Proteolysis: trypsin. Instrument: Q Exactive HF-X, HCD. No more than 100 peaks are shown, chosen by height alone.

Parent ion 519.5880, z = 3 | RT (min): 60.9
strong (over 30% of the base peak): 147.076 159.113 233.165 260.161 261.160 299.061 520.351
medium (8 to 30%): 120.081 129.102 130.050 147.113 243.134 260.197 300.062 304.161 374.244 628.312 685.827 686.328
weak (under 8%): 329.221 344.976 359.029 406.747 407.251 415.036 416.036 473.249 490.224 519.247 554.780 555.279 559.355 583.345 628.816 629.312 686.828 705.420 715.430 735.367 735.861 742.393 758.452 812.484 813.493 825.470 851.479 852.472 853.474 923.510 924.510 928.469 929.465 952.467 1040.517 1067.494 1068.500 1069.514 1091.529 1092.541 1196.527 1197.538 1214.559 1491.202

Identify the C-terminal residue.
Residue: arginine (R).

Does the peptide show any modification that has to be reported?
The answer is no.

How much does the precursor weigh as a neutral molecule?
Applying (m/z − 1.00728) × 3 yields 1555.742 Da.

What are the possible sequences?
SVDFYWLRGEER (0.99)

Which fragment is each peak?
F immonium 120.081; a_2+ 159.113; y_2+ 304.161; y_7++ 473.249; y_4+ 490.224; y_8++ 554.780; y_8++ 13C 555.279; y_9++ 628.312; y_9++ 13C 628.816; y_9++ 13C2 629.312; y_10++ 685.827; y_10++ 13C 686.328; y_10++ 13C2 686.828; y_11++ 735.367; y_7-NH3+ 928.469; y_7-NH3+ 13C 929.465; y_8-NH3+ 1091.529; y_8-NH3+ 13C 1092.541